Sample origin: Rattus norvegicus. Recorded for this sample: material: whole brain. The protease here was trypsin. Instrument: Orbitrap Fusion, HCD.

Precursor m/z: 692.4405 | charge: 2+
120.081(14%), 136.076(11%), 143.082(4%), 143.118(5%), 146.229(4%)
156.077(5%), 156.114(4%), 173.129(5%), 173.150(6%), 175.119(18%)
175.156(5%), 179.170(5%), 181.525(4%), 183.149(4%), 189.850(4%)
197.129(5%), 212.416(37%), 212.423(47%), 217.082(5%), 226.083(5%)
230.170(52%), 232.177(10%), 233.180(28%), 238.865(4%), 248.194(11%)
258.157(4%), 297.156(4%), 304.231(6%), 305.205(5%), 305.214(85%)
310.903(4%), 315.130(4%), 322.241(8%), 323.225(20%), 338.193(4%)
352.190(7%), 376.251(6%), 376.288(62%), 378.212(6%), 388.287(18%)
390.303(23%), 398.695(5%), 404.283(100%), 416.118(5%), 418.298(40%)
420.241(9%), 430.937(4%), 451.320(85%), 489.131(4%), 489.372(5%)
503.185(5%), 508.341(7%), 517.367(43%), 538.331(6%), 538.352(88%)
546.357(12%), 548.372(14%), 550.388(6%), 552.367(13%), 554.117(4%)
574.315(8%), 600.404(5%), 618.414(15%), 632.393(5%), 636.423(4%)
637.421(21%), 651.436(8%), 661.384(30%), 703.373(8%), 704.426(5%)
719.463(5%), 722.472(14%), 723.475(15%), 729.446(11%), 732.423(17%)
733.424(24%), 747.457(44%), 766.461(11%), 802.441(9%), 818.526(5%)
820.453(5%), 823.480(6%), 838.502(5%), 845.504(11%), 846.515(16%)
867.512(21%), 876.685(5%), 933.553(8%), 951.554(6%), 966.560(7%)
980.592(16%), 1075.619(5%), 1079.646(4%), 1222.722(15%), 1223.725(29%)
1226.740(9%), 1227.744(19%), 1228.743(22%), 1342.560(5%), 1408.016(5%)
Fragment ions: [(451.320, "y_1 +K(+304.21)"), (538.352, "y_2 +S"), (637.421, "y_3 +V"), (766.461, "y_4 +E"), (867.512, "y_5 +T"), (980.592, "y_6 +I"), (404.283, "b_1 +(+304.21)-V"), (517.367, "b_2 +I"), (618.414, "b_3 +T"), (747.457, "b_4 +E"), (933.553, "b_6 +VS"), (600.404, "b_3-18"), (729.446, "b_4-18"), (376.288, "a_1"), (489.372, "a_2"), (719.463, "a_4"), (305.214, "tag ion")]
Top hit: (+304.21)-VITEVSK(+304.21)
Conf.: toss-up
Also possible: (+304.21)-VLTEVSK(+304.21), toss-up
Measured neutral mass: 1382.866 Da